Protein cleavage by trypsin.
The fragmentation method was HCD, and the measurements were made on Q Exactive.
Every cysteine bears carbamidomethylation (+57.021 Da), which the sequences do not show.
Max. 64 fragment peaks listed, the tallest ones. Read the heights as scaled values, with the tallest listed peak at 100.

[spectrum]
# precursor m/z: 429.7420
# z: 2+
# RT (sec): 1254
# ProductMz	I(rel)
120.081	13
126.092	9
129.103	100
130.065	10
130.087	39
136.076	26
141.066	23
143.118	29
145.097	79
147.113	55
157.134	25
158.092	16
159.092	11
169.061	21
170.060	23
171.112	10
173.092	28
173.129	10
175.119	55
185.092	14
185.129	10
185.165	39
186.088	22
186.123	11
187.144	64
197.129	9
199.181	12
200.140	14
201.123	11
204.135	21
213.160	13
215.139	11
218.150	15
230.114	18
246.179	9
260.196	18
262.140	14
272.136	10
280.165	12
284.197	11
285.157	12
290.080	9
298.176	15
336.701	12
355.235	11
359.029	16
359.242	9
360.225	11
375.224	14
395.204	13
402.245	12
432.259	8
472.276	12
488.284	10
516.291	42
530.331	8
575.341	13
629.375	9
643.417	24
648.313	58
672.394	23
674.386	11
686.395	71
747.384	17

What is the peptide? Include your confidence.
TAGININR, almost certain, 98%

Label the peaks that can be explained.
145.097: a2, 686.395: y6, 175.119: y1, 516.291: y4, 173.092: b2, 230.114: b3, 158.092: y1-NH3, 402.245: y3, 285.157: GIN internal, 272.136: y2-NH3, 629.375: y5